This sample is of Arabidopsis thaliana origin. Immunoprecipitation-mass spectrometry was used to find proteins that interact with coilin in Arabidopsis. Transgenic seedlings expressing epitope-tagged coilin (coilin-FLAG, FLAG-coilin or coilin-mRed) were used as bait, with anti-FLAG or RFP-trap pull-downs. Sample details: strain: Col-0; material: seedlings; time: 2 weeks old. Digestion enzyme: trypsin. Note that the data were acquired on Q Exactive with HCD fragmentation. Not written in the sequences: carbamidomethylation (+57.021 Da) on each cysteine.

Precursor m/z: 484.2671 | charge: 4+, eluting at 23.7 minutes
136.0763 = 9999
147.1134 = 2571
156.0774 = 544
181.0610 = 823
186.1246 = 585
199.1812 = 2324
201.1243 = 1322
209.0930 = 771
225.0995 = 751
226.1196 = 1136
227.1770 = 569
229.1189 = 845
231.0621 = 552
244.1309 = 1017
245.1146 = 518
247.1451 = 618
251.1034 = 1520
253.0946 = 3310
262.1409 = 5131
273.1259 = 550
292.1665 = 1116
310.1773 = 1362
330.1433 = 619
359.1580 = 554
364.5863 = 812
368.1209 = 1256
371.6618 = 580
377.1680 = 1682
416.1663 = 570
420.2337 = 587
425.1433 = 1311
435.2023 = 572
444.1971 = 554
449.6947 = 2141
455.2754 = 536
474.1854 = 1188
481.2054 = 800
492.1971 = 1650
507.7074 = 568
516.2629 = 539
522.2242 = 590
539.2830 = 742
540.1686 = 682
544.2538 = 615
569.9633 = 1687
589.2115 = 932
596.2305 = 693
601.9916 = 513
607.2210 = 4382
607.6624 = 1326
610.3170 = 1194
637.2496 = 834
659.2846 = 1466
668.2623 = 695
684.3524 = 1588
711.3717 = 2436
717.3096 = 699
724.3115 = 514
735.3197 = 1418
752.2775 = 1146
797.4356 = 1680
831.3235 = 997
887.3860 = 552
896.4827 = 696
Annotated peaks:
mz,ion
147.1134,y1
310.1773,y2
539.2830,y4
610.3170,y5
711.3717,y6
420.2337,y7²⁺
896.4827,y8
569.9633,y15³⁺
607.6624,y16³⁺
227.1770,b2
292.1665,y2-H2O
199.1812,a2
455.2754,internal LRGQ
136.0763,Y immonium
Candidates:
1. LLLRGQNDQGKTATQYK | high, 99%
Calculated mass: 1933.0381 Da
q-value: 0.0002
Order taken from the database: L3-Q9, T14-Q15